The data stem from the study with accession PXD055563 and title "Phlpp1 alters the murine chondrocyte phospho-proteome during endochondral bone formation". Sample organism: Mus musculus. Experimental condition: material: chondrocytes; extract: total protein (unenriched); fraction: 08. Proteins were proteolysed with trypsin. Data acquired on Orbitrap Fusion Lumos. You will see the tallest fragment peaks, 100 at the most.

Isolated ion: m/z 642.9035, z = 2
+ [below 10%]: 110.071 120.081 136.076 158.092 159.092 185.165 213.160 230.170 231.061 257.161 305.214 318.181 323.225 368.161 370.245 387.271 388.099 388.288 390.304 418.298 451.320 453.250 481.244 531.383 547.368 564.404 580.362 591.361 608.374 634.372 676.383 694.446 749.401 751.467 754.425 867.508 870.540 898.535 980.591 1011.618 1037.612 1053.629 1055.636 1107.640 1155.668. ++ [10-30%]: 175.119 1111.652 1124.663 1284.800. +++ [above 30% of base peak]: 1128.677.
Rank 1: [TMTpro]-LLYGFLVR
Estimated confidence: 99%
Modified residues: a TMTpro tag on the N-terminus
Elemental formula: C57[13C]7H102N12[15N]2O13
Calculated monoisotopic mass: 1283.7926 Da
Bond coverage: 7 of 7
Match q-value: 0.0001
Species: Mus musculus
Order not fixed by the main ion series: none
Explained peaks:
  175.12 y1
  387.27 y3
  591.36 y5
  754.43 y6
  867.51 y7
  418.30 b1
  531.38 b2
  694.45 b3
  751.47 b4
  898.54 b5
  1011.62 b6
  158.09 y1-17
  257.16 y2-17
  370.25 y3-17
  390.30 a1
  870.54 a5
  1284.80 precursor
  318.18 int(GFL)
  368.16 int(YGF)
  481.24 int(LYGF)
  120.08 immonium F
  136.08 immonium Y
  305.21 cleaved tag